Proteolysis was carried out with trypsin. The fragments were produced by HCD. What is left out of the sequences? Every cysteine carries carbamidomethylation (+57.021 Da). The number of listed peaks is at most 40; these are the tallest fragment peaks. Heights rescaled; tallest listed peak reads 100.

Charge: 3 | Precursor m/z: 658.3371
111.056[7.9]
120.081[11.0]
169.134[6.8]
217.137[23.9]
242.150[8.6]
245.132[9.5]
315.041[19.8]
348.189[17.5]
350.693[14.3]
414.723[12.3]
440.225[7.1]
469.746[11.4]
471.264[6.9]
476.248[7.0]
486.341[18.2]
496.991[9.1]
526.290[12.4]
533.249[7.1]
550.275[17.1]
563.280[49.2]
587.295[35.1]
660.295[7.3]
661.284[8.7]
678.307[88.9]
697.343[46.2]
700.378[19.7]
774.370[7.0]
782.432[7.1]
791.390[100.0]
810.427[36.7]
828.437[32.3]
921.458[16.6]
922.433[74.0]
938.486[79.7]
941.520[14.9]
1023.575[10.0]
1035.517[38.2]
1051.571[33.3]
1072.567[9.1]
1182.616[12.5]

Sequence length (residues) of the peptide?
Peptide length = 16 residues.

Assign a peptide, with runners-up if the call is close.
1. (+42.01)-HRVDFLQLMIDSQNSK	very high

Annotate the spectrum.
791.390 [y7] | 678.307 [y6] | 938.486 [b7] | 922.433 [y8] | 563.280 [y5] | 697.343 [b5] | 1035.517 [y9] | 810.427 [b6] | 1051.571 [b8] | 217.137 [int. LM-CO] | 348.189 [y3] | 550.275 [b4] | 921.458 [b7-NH3] | 1182.616 [b9] | 526.290 [b8(2+)] | 469.746 [b7(2+)] | 120.081 [immonium F] | 1023.575 [a8] | 245.132 [int. LM] | 661.284 [y6-NH3] | 242.150 [int. LQ] | 660.295 [y6-H2O] | 782.432 [a6] | 533.249 [b4-NH3] | 476.248 [y4] | 774.370 [y7-NH3]

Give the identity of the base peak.
m/z 791.390 is y7: the last 7 residues (IDSQNSK), charge 1+.

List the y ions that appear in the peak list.
y3, y4, y5, y6, y7, y8 and y9.

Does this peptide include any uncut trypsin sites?
Yes: after R2 (1 in all).